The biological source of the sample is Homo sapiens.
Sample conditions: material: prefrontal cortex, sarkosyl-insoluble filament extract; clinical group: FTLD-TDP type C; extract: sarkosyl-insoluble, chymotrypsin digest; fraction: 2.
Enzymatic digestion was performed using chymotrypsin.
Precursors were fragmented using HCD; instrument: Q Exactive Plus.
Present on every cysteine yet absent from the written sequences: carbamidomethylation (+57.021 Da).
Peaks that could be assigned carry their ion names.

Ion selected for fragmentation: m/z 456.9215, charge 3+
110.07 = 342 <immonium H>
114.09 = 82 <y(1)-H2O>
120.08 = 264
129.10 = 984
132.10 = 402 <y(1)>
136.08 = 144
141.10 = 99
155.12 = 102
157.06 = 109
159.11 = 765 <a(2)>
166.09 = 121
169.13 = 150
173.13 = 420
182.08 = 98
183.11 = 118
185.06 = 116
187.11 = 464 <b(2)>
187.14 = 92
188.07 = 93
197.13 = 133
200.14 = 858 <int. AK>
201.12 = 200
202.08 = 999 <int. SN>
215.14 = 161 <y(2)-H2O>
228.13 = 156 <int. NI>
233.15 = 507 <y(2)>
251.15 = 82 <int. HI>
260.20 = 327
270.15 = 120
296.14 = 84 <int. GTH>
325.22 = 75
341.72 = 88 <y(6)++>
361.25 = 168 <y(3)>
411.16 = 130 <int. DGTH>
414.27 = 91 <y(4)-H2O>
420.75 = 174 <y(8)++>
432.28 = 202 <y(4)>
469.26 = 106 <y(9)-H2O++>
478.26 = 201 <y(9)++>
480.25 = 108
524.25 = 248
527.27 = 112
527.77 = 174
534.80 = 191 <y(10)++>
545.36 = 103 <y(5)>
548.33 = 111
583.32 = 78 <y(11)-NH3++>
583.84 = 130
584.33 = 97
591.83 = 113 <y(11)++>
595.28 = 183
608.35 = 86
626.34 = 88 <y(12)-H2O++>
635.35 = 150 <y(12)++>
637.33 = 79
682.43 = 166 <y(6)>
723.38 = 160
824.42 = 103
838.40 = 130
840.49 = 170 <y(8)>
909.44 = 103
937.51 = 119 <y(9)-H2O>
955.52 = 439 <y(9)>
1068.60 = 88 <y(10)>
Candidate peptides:
1. VSNIDGTHIAKTL | 99%
Mods: none | Calculated mass: 1367.7409 Da | Bonds covered: 11 of 12 | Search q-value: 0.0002 | Organism: Homo sapiens | Measured neutral mass: 1367.743 Da